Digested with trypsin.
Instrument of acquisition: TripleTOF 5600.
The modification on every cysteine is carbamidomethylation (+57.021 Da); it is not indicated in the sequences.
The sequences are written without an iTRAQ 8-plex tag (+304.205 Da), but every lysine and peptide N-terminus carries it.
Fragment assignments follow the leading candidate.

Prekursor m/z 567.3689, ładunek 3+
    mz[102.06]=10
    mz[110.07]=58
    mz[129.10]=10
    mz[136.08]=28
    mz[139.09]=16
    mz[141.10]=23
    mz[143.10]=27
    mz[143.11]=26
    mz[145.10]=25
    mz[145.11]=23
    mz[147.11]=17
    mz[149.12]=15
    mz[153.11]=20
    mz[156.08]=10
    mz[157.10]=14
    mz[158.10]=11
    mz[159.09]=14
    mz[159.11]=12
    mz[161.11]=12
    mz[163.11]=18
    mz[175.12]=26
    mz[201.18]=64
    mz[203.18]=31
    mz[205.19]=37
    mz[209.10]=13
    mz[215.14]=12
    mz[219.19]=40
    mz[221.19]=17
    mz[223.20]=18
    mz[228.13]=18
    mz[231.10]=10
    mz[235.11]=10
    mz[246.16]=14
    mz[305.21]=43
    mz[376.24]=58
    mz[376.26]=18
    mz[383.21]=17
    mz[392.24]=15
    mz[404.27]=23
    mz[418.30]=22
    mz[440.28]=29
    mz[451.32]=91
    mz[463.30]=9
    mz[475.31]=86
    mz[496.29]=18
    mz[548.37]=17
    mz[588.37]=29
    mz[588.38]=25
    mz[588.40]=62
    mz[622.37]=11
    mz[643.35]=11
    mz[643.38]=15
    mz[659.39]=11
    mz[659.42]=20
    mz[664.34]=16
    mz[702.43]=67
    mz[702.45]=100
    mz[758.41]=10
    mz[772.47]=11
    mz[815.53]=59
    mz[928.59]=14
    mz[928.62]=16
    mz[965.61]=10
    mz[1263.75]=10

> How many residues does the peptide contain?
Length: 10 residues.

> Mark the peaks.
451.32 is y1+; 588.38 is y2+; 659.42 is y3+; 376.24 is b1+; 475.31 is b2+; 588.40 is b3+; 702.45 is b4+; 815.53 is b5+; 928.62 is b6+; 440.28 is int. VLNI; 110.07 is imm(H); 305.21 is intact tag

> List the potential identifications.
AVLNILLAHK
P(correct): 0.99
Other candidates: none

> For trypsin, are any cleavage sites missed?
No, none.

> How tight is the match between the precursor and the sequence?
That is an error of -7.1 ppm, since the calculated m/z is 567.3729.

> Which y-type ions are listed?
y1, y2 and y3.

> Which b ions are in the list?
b1, b2, b3, b4, b5 and b6.